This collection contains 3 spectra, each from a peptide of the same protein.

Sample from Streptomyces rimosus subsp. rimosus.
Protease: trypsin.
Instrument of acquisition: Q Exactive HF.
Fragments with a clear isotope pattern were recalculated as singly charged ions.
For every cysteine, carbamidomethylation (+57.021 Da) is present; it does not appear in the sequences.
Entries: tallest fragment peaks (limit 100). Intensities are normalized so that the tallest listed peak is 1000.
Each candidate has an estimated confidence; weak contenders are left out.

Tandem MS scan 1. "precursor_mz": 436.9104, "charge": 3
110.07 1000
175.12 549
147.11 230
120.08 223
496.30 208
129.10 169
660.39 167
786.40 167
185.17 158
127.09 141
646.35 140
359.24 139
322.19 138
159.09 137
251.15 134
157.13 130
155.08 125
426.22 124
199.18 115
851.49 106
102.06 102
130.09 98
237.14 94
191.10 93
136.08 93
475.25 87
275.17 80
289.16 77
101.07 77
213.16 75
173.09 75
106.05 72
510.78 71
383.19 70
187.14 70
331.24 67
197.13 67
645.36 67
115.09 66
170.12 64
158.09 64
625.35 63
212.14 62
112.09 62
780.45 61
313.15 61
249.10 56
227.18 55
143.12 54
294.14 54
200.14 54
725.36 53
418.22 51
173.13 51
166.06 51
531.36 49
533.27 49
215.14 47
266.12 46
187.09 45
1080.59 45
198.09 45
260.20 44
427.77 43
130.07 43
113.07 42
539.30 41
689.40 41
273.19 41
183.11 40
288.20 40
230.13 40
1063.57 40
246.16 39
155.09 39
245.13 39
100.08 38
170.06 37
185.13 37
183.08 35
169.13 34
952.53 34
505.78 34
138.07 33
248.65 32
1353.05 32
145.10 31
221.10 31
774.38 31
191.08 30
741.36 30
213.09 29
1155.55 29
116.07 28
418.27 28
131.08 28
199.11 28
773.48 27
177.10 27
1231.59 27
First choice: ATVWAGALLHGGR
ID confidence: very strong
Fragment ions:
| m/z | ion |
|---|---|
| 110.07 | immonium H |
| 175.12 | y1 |
| 159.09 | immonium W |
| 155.08 | b2-H2O |
| 426.22 | y4 |
| 851.49 | y9 |
| 289.16 | y3 |
| 173.09 | b2 |
| 510.78 | b10++ |
| 158.09 | y1-NH3 |
| 112.09 | immonium R-NH3 |
| 780.45 | y8 |
| 539.30 | y5 |
| 145.10 | a2 |

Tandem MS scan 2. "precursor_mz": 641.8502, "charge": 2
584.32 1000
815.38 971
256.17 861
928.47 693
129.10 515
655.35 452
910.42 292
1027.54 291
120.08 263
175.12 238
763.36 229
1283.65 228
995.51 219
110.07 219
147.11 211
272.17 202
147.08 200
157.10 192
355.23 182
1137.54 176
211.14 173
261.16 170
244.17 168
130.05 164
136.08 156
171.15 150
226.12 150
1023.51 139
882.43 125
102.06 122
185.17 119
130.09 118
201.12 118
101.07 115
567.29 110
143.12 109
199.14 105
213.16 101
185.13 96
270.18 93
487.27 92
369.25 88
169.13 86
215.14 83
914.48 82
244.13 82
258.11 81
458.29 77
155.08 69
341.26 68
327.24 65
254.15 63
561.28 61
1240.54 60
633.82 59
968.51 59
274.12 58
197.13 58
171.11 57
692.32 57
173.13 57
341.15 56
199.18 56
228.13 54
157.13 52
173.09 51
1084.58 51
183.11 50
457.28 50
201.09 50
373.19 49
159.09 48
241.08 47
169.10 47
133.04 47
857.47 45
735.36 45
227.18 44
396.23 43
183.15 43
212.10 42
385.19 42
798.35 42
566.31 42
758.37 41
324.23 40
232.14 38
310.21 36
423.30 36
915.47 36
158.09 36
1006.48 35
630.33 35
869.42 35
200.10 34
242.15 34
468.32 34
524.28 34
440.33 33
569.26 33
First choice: GVVVLCAPPGTGR
ID confidence: very strong
Fragment ions:
| m/z | ion |
|---|---|
| 584.32 | y6 |
| 815.38 | y8 |
| 256.17 | b3 |
| 928.47 | y9 |
| 129.10 | a2 |
| 655.35 | y7 |
| 1027.54 | y10 |
| 175.12 | y1 |
| 157.10 | b2 |
| 355.23 | b4 |
| 171.15 | VV-CO internal |
| 185.17 | VL-CO internal |
| 567.29 | y6-NH3 |
| 199.14 | VV internal |
| 213.16 | VL internal |
| 487.27 | y5 |
| 155.08 | PG internal |
| 327.24 | a4 |
| 274.12 | LC internal |
| 373.19 | VLC internal |
| 169.10 | AP internal |
| 133.04 | immonium C(cam) |
| 798.35 | y8-NH3 |
| 566.31 | y6-H2O |
| 232.14 | y2 |
| 158.09 | y1-NH3 |
| 468.32 | b5 |
| 440.33 | a5 |

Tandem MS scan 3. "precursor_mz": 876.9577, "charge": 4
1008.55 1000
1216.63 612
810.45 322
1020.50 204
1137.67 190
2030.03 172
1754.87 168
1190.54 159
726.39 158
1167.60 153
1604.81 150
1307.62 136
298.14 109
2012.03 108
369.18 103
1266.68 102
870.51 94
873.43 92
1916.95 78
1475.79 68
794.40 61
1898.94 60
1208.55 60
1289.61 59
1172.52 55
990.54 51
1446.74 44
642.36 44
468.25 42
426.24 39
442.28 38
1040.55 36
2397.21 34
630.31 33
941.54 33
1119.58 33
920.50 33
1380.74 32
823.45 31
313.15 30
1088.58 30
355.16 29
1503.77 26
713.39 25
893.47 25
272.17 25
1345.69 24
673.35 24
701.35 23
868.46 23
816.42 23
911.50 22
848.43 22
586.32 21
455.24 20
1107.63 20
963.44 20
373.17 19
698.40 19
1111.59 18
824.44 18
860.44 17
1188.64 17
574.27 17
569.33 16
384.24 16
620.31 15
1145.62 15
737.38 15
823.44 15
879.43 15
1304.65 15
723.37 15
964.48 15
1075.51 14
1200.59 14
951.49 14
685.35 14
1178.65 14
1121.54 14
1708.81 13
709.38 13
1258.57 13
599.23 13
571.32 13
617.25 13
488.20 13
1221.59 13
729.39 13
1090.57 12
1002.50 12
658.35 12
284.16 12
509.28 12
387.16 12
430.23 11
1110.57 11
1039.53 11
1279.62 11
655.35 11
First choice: LNRPSSAPPPAGAETGTPSGALPAEAVPTPAAEGIPR
ID confidence: very strong
Fragment ions:
| m/z | ion |
|---|---|
| 1008.55 | y10 |
| 1216.63 | b13 |
| 810.45 | y8 |
| 2030.03 | b22 |
| 726.39 | b7 |
| 1604.81 | b17 |
| 298.14 | PAE internal |
| 2012.03 | b22-H2O |
| 369.18 | PAEA internal |
| 1916.95 | b21 |
| 1475.79 | y15 |
| 794.40 | b17-NH3++ |
| 1898.94 | b21-H2O |
| 990.54 | y10-H2O |
| 1446.74 | b15 |
| 642.36 | y6 |
| 468.25 | PAEAV internal |
| 442.28 | y4 |
| 920.50 | b9 |
| 313.15 | PSGA internal |
| 1088.58 | b11 |
| 1503.77 | b16 |
| 713.39 | y7 |
| 272.17 | y2 |
| 1345.69 | b14 |
| 673.35 | b14++ |
| 911.50 | y9 |
| 1107.63 | y11 |
| 1188.64 | a13 |
| 384.24 | b3 |
| 1145.62 | b12 |
| 823.44 | b8 |
| 1200.59 | y26-NH3++ |
| 1178.65 | y12 |
| 571.32 | y5 |
| 729.39 | y15-H2O++ |
| 1090.57 | b24-H2O++ |
| 509.28 | b10++ |
| 655.35 | b6 |

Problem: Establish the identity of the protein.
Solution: Uncharacterized protein (SRIMR7_21585, A0ABY3Z4Q3).

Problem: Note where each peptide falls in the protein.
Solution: LNRPSSAPPPAGAETGTPSGALPAEAVPTPAAEGIPR (53-89), GVVVLCAPPGTGR (233-245), ATVWAGALLHGGR (438-450).

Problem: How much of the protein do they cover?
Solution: 8% coverage, from 63 of 800 residues.